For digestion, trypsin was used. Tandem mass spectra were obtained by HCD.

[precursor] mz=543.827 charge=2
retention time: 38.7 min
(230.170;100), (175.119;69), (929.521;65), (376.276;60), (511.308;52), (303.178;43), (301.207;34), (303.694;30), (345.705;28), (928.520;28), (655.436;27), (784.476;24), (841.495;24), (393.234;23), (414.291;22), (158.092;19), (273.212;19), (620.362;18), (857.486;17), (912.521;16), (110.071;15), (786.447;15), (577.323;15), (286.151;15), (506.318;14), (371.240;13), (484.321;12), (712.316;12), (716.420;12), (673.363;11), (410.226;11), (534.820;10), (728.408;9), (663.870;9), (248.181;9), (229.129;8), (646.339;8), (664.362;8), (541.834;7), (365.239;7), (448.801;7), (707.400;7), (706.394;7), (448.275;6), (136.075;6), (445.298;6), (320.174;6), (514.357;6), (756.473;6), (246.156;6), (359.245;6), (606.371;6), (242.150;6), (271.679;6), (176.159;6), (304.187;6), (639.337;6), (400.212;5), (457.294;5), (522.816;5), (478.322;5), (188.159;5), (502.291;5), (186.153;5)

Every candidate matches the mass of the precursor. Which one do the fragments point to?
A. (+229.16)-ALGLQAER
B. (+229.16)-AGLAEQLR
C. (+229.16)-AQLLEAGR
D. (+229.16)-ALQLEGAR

Answer: D

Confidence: firm
Peak labels: 158.092 y1-NH3, 175.119 y1, 229.129 y2-NH3, 230.170 intact tag, 246.156 y2, 273.212 a1, 286.151 y3-NH3, 301.207 b1, 303.178 y3, 414.291 b2, 514.357 a3, 534.820 parent-H2O++, 655.436 b4, 673.363 y6, 784.476 b5, 786.447 y7, 841.495 b6